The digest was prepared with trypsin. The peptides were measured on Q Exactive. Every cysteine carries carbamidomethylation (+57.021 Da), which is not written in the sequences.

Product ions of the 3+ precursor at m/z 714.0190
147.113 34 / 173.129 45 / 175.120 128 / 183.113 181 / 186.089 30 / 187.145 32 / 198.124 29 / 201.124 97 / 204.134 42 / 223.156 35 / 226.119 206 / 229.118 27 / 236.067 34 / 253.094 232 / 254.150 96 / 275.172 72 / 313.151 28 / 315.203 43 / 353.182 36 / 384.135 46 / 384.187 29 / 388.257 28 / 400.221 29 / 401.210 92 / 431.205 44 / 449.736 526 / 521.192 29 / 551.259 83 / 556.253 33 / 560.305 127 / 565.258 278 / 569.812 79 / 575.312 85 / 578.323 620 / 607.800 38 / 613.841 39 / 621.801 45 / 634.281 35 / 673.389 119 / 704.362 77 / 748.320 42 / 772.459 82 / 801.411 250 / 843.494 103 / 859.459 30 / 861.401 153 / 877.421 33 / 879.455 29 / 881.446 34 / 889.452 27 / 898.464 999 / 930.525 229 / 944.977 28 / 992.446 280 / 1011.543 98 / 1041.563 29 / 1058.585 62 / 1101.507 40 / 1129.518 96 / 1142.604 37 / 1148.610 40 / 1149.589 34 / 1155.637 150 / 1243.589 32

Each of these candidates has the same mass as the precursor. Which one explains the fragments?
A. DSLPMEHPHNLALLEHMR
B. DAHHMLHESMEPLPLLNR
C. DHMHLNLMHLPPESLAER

Option C. b and y ions matched: 1 for A, 1 for B and 20 for C.

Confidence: 99%
Annotated peaks: 173.13 (int(SL-28)); 175.12 (y1); 183.11 (int(SL-18)); 201.12 (int(SL)); 253.09 (b2); 384.14 (b3); 401.21 (y7(2+)); 431.21 (b7(2+)); 449.74 (y8(2+)); 521.19 (b4); 556.25 (b9-18(2+)); 565.26 (b9(2+)); 575.31 (y5); 621.80 (b10(2+)); 634.28 (b5); 704.36 (y6); 748.32 (b6); 801.41 (y7); 861.40 (b7); 881.45 (y8-17); 898.46 (y8); 992.45 (b8); 1011.54 (y9); 1101.51 (a9); 1129.52 (b9); 1148.61 (y10)